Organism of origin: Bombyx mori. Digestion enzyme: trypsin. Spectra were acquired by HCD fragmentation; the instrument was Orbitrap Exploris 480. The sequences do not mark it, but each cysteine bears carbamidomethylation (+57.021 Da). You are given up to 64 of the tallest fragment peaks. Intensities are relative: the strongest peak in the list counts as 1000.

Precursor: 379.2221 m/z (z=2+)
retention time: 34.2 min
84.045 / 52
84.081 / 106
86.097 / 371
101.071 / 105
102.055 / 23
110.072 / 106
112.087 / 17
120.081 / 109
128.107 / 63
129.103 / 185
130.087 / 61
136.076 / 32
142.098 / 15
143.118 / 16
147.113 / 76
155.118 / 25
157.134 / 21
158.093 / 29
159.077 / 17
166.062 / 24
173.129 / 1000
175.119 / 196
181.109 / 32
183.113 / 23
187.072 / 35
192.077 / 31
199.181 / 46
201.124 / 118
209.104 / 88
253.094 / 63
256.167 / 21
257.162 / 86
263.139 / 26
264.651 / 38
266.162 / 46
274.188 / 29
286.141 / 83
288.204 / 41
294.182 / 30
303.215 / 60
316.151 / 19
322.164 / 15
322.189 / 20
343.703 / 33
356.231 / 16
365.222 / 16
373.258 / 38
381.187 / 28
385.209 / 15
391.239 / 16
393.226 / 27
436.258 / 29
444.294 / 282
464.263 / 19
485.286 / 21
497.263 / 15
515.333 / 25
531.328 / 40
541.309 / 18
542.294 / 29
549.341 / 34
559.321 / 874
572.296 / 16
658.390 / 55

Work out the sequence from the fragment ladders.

In neutral form, the 2+ precursor at m/z 379.2221 has a mass of 756.430 Da.

Series: y; read from: C-terminus; start: water plus a proton (19.018):
y1 147.113: +128.095 = K
y2 294.182: +147.069 = F
y3 365.222: +71.040 = A
y4 436.258: +71.036 = A
y5 549.341: +113.083 = L/I
From the final y ion to the full peptide (MH+): 208.10 = tentatively A + H, order unknown

b-ion series, N-terminus onward, starting at 1.007 (a proton):
b2 209.104: +208.097 = tentatively A + H, order unknown
b3 322.189: +113.085 = L/I
b4 393.226: +71.037 = A
b5 464.263: +71.037 = A
From the final b ion to the full peptide (MH+, water subtracted): 275.16 = tentatively F + K, order unknown

From these steps alone: (208.097 Da)LAAFK. Each L may be isoleucine.

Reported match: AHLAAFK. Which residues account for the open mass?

- AH: calculated 208.096, observed 208.097
Peptide mass: 756.428 Da (calculated).

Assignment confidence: very strong
Marked peaks:
147.113: y(1)
294.182: y(2)
365.222: y(3)
436.258: y(4)
549.341: y(5)
343.703: y(6)++
209.104: b(2)
322.189: b(3)
393.226: b(4)
464.263: b(5)
129.103: y(1)-H2O
130.087: y(1)-NH3
181.109: a(2)
256.167: int. LAA
84.081: imm(K-NH3)
86.097: imm(L/I)
110.072: imm(H)
120.081: imm(F)